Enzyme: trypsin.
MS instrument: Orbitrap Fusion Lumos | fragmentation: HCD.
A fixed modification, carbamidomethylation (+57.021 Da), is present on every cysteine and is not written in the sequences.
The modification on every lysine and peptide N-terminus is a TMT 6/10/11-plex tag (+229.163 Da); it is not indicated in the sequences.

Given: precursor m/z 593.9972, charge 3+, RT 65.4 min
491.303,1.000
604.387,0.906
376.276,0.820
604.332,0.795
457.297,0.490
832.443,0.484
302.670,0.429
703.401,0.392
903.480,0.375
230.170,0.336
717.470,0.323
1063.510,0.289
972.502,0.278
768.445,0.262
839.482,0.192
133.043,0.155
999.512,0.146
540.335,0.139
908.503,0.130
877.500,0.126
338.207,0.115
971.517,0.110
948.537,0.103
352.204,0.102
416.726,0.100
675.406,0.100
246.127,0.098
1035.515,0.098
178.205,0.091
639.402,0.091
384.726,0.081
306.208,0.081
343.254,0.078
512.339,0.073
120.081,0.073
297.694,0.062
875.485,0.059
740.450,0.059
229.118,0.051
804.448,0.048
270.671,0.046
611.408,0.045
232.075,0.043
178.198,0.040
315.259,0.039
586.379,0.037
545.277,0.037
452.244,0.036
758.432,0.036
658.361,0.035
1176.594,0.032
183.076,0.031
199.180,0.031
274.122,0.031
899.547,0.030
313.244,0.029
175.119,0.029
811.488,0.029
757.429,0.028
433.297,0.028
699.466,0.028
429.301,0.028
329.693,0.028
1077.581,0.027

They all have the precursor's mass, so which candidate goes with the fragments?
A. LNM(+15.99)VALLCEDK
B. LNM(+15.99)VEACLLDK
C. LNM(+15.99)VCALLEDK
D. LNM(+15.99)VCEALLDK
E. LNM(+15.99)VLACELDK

Choice B (LNM(+15.99)VEACLLDK).

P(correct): 99%
Annotated peaks:
376.276 y1
491.303 y2
604.387 y3
717.470 y4
877.500 y5
948.537 y6
1077.581 y7
343.254 b1
457.297 b2
604.332 b3
703.401 b4
832.443 b5
903.480 b6
1063.510 b7
1176.594 b8
586.379 y3-H2O
699.466 y4-H2O
540.335 b3-CH4SO
639.402 b4-CH4SO
768.445 b5-CH4SO
839.482 b6-CH4SO
999.512 b7-CH4SO
315.259 a1
429.301 a2
675.406 a4
804.448 a5
875.485 a6
1035.515 a7
229.118 int. VE
232.075 int. AC
246.127 int. CL-CO
274.122 int. CL
133.043 imm. C(cam)
230.170 intact tag